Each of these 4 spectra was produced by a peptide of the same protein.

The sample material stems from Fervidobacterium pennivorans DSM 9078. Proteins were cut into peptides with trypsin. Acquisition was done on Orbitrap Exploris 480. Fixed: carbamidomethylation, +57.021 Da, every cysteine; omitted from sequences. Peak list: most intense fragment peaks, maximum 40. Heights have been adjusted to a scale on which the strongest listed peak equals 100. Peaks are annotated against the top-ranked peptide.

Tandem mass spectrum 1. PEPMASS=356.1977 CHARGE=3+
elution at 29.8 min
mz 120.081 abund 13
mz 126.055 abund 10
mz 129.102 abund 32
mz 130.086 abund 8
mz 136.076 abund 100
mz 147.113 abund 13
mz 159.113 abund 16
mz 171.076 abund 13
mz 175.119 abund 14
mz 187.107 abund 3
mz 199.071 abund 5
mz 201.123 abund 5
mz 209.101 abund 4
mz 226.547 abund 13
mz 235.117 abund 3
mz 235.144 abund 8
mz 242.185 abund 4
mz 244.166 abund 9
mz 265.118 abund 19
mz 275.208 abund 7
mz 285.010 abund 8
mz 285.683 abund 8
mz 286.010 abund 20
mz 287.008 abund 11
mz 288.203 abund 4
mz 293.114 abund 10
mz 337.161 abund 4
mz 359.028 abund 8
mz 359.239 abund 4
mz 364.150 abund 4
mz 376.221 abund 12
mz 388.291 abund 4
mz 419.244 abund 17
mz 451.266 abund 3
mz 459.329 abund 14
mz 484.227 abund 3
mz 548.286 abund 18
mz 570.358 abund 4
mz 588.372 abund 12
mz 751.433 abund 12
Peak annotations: {"147.113": "y1", "275.208": "y2", "388.291": "y3", "459.329": "y4", "588.372": "y5", "751.433": "y6", "376.221": "y6(2+)", "129.102": "y1-H2O", "130.086": "y1-NH3", "570.358": "y5-H2O", "285.683": "y5-H2O(2+)", "199.071": "b2-H2O", "159.113": "int. SV-CO", "187.107": "int. SV", "242.185": "int. LK", "265.118": "int. YE-CO", "293.114": "int. YE", "364.150": "int. YEA", "136.076": "imm Y"}
Call: ESVYEALKK
P(correct): 99%

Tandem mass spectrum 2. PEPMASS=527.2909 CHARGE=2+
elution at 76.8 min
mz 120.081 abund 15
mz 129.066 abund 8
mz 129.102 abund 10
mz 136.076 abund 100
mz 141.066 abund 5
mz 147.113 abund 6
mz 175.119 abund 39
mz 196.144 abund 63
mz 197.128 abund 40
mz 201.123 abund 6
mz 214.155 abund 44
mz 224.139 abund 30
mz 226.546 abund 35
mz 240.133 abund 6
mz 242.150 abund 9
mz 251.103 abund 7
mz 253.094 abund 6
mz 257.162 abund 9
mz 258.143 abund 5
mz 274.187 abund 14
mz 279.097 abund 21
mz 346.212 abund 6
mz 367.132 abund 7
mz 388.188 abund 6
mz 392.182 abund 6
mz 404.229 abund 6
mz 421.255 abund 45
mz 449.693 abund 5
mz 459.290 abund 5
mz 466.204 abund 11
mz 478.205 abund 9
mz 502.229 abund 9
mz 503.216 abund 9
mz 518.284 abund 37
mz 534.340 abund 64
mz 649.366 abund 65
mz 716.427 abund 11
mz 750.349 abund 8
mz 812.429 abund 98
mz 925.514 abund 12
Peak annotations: {"175.119": "y1", "274.187": "y2", "421.255": "y3", "534.340": "y4", "649.366": "y5", "812.429": "y6", "925.514": "y7", "242.150": "b2", "257.162": "y2-NH3", "404.229": "y3-NH3", "224.139": "b2-H2O", "388.188": "b3-NH3", "502.229": "b4-H2O", "503.216": "b4-NH3", "214.155": "a2", "518.284": "parent-H2O(2+)", "251.103": "int. YD-CO", "279.097": "int. YD", "392.182": "int. LYD", "120.081": "imm F", "136.076": "imm Y"}
Call: QLYDIFVR
P(correct): 99%

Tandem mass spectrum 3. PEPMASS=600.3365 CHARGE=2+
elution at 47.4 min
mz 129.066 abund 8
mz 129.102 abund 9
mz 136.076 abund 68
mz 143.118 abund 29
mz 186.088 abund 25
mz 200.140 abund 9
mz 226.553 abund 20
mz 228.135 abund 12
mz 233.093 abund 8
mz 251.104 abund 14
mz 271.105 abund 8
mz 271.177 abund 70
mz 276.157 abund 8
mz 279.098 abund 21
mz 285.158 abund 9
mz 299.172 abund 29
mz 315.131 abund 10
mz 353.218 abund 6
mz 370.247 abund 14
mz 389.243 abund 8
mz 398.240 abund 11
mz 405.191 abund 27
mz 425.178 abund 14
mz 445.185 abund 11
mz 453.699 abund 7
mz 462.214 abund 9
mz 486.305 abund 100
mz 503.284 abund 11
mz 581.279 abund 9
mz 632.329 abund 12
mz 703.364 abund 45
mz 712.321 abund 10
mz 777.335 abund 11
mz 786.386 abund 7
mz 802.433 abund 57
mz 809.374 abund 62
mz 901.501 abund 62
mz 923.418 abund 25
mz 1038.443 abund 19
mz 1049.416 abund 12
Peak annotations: {"276.157": "y2", "389.243": "y3", "503.284": "y4", "632.329": "y5", "703.364": "y6", "802.433": "y7", "901.501": "y8", "129.066": "b2", "186.088": "b3", "299.172": "b4", "398.240": "b5", "129.102": "y1-H2O", "271.177": "a4", "370.247": "a5", "228.135": "int. GGI", "315.131": "int. AEN"}
Call: AGGIVVAENLEK
P(correct): 99%

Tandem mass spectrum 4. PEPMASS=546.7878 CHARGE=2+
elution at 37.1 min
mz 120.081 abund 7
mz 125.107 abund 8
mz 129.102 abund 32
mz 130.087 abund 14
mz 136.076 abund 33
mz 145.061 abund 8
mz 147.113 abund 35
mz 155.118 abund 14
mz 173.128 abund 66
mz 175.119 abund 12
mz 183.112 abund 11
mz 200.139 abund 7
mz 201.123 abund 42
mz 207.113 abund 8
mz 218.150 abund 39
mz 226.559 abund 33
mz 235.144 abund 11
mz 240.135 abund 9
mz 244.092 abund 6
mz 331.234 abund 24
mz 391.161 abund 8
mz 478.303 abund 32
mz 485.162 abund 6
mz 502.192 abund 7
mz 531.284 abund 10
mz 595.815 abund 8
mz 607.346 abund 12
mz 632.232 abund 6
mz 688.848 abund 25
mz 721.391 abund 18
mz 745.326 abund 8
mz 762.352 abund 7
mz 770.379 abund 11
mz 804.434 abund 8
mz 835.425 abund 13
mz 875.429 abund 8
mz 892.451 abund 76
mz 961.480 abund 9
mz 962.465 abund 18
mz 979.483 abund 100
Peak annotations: {"147.113": "y1", "218.150": "y2", "331.234": "y3", "478.303": "y4", "607.346": "y5", "721.391": "y6", "835.425": "y7", "892.451": "y8", "979.483": "y9", "201.123": "b2", "875.429": "b8", "129.102": "y1-H2O", "130.087": "y1-NH3", "200.139": "y2-H2O", "961.480": "y9-H2O", "962.465": "y9-NH3", "183.112": "b2-H2O", "240.135": "b3-H2O", "173.128": "a2", "145.061": "int. SG", "244.092": "int. NE", "391.161": "int. NEF", "120.081": "imm F"}
Call: LSGNNEFLAK
P(correct): 99%

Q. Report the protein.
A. Succinyl-CoA synthetase, beta subunit (Ferpe_0305, H9UAA3).

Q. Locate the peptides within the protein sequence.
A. AGGIVVAENLEK (61-72), QLYDIFVR (160-167), ESVYEALKK (260-268), LSGNNEFLAK (310-319).

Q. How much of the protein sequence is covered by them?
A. 11%, that is 39 of 355 residues.